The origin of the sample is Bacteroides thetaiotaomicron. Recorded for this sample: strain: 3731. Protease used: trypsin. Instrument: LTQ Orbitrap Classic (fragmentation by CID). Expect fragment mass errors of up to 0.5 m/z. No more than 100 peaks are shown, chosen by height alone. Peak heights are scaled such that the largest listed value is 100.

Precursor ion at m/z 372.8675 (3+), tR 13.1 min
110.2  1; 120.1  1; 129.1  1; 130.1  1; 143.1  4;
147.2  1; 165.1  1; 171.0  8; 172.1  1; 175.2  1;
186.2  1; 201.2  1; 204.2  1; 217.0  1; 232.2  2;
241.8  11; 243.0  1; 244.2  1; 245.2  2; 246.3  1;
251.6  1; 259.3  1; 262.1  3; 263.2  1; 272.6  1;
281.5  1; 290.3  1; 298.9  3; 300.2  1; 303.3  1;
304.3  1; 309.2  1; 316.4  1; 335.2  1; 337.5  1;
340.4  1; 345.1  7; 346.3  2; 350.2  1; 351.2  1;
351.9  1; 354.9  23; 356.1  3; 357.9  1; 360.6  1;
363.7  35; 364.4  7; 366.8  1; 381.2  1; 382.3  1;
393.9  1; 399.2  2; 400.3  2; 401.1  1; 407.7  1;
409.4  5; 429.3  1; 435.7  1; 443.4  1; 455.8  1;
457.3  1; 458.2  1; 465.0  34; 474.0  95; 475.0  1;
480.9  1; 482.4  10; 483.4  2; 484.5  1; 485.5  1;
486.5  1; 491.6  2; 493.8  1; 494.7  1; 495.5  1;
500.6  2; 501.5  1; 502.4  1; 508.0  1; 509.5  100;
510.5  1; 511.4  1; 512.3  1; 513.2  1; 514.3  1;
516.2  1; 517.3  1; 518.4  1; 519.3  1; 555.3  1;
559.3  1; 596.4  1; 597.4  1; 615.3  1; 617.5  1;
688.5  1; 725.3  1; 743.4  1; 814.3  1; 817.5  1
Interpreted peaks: y7^2+ = 345.1; y8^2+ = 409.4; y9^2+ = 474.0; y10^2+ = 509.5; b2 = 171.0; y8-H2O^2+ = 400.3; y9-H2O^2+ = 465.0; b5-H2O = 482.4; b5-H2O^2+ = 241.8; a2 = 143.1; b5-H2O isotope = 483.4
ID: VAEEADKAVGK [firm]
PTMs: none
Chemical formula: C47H81N13O18
Intensity explained: 70%
Bonds covered: 4 of 10
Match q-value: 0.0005